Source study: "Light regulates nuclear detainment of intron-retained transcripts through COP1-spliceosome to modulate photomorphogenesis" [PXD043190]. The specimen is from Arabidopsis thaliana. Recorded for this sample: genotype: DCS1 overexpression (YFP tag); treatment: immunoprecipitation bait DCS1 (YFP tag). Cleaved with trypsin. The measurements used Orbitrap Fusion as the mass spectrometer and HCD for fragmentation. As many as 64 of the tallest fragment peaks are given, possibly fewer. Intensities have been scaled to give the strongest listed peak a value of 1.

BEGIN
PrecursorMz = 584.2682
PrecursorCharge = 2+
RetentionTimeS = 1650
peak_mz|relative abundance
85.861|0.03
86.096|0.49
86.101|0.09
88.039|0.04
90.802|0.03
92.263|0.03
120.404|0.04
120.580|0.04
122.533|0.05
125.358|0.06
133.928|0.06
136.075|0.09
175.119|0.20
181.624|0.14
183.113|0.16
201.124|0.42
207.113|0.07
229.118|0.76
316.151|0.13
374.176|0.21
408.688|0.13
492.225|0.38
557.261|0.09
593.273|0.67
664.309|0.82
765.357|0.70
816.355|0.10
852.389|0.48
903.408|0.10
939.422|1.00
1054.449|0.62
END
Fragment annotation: y(1) 175.119, y(4) 492.225, y(5) 593.273, y(6) 664.309, y(7) 765.357, y(8) 852.389, y(9) 939.422, y(10) 1054.449, b(2) 229.118, b(3) 316.151, y(7)-H2O²⁺ 374.176, b(6)-H2O 557.261, a(2) 201.124, L/I immonium 86.096, D immonium 88.039
Interpretation: LDSSTATGMER
Estimated probability: 99%
Modifications: none; Elemental formula: C45H78N14O20S; Mass error: -1.6 ppm; Backbone bonds with an ion: 8 of 10; Precursor neutral mass: 1166.522 Da; Residues whose order the peaks leave open: G8-E10